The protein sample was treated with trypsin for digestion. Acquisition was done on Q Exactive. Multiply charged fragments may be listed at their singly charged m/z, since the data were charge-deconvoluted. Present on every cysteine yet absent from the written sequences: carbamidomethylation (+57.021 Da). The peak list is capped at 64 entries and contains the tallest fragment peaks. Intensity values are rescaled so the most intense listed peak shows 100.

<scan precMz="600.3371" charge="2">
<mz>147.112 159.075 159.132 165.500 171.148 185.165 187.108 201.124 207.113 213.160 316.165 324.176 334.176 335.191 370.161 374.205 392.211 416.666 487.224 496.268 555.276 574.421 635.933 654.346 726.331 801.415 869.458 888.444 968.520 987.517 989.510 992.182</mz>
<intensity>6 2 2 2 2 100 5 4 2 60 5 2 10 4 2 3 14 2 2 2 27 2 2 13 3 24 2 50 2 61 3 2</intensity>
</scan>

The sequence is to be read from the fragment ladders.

The precursor is at m/z 600.3371, its charge is 2+, and its neutral mass is 1198.660 Da.

y ions: C-terminus first, starting mass water plus a proton (19.018):
y1 147.112: +128.094 = K
y3 335.191: +188.079 = maybe G + M, or S + T; order not shown
y4 392.211: +57.020 = G
y5 555.276: +163.065 = Y
y6 654.346: +99.070 = V
y7 801.415: +147.069 = F
y8 888.444: +87.029 = S
y9 987.517: +99.073 = V
What remains between the final y ion and the whole peptide (MH+)? 212.15 = maybe L/I + V; order not shown

Result: [212.15 Da]VSFVYG[188.079 Da]K, incomplete where a mass is shown.

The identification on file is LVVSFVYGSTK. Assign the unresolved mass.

212.15: LV, 212.152 by calculation
188.079: ST, 188.080 by calculation
Total: 1198.660 Da calculated, 1198.660 Da from the precursor.

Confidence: confident
Fragment matches: 147.11 [y1]; 185.17 [a2]; 187.11 [internal VS]; 213.16 [b2]; 316.17 [internal VSF-H2O]; 334.18 [internal VSF]; 335.19 [y3]; 374.21 [y4-H2O]; 392.21 [y4]; 555.28 [y5]; 654.35 [y6]; 801.42 [y7]; 888.44 [y8]; 987.52 [y9]